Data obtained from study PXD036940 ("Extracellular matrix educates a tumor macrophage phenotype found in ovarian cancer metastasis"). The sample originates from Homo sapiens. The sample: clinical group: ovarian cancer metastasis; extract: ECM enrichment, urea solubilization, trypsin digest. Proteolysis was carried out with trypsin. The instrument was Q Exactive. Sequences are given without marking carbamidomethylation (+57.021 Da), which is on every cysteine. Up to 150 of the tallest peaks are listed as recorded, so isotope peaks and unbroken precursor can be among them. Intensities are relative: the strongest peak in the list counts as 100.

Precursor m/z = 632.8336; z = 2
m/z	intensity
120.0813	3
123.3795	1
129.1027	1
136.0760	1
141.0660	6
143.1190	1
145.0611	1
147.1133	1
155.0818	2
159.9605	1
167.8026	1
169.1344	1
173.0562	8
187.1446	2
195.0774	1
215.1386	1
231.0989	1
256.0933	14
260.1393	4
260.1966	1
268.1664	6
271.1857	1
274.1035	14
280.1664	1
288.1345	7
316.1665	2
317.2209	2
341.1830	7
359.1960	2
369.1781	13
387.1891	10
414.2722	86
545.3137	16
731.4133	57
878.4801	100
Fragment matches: 147.1133 (y(1) +K), 260.1966 (y(2) +L), 317.2209 (y(3) +G), 414.2722 (y(4) +P), 545.3137 (y(5) +M), 731.4133 (y(7) +SV), 878.4801 (y(8) +F), 173.0562 (b(1) +[Carbamyl]-E), 274.1035 (b(2) +T), 387.1891 (b(3) +L), 129.1027 (y(1)-H2O), 256.0933 (b(2)-H2O), 369.1781 (b(3)-H2O), 145.0611 (a(1)), 359.1960 (a(3)), 155.0818 (internal-PG), 187.1446 (internal-TL-CO), 215.1386 (internal-TL), 268.1664 (internal-PGL), 120.0813 (imm(F))
What it could be:
#1 [Carbamyl]-ETLFSVMPGLK (0.90)
PTMs: carbamylation on the N-terminus
Formula: C57H93N13O17S
Mass error: -0.5 ppm
Matched intensity: 91%
Bond coverage: 9 of 10
Source protein: Inter-alpha-trypsin inhibitor heavy chain H4 (ITIH4, Q14624)